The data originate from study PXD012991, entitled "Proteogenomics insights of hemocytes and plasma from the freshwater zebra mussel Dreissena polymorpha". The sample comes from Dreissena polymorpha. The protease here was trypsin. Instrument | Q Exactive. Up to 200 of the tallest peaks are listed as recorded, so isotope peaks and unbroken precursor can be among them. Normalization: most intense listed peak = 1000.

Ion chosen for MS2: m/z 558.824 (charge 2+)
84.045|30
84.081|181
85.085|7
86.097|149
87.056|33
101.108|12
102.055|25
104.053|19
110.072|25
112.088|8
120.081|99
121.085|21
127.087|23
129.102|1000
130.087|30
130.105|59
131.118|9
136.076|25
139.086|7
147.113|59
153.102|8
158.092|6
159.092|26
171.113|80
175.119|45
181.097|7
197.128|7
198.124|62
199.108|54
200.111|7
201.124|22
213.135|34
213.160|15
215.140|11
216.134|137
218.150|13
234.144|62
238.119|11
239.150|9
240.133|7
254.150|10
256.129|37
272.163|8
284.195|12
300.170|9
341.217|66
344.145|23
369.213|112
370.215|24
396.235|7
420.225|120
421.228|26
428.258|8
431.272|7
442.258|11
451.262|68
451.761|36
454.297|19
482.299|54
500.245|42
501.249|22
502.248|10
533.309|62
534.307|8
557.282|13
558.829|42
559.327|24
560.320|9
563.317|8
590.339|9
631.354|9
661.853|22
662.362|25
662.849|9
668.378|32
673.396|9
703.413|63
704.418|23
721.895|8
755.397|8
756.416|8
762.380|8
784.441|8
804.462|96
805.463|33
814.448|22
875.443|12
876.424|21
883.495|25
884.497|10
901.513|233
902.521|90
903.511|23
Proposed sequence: SKPTGIIWSK [very high, 99%]
Elemental formula: C52H85N13O14
Calculated mass: 1115.6339 Da
Intensity explained: 73%
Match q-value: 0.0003
Protein match: Methenyltetrahydrofolate synthase domain-containing protein (DPMN_070751, A0A9D3Z3N2)
Position in protein: 255-264
Protein's organism: Dreissena polymorpha
Observed mass: 1115.633 Da
Order not fixed by the main ion series: S1-K2, G5-I6
Annotated peaks: 147.113 [y1]; 234.144 [y2]; 420.225 [y3]; 533.309 [y4]; 703.413 [y6]; 804.462 [y7]; 901.513 [y8]; 451.262 [y8++]; 216.134 [b2]; 883.495 [b8]; 442.258 [b8++]; 129.102 [y1-H2O]; 130.087 [y1-NH3]; 198.124 [b2-H2O]; 199.108 [b2-NH3]; 238.119 [internal PTG-H2O]; 254.150 [internal TGI-H2O]; 256.129 [internal PTG]; 272.163 [internal TGI]; 284.195 [internal GII]; 369.213 [internal PTGI]; 482.299 [internal PTGII]; 668.378 [internal PTGIIW]; 84.081 [imm K-NH3]; 86.097 [imm L/I]; 101.108 [imm K]; 159.092 [imm W]; 85.085 [imm K-NH3 13C]; 130.105 [y1-H2O 13C]; 200.111 [b2-NH3 13C]; 370.215 [internal PTGI 13C]; 421.228 [y3 13C]; 451.761 [y8++ 13C]; 704.418 [y6 13C]; 805.463 [y7 13C]; 884.497 [b8 13C]; 902.521 [y8 13C]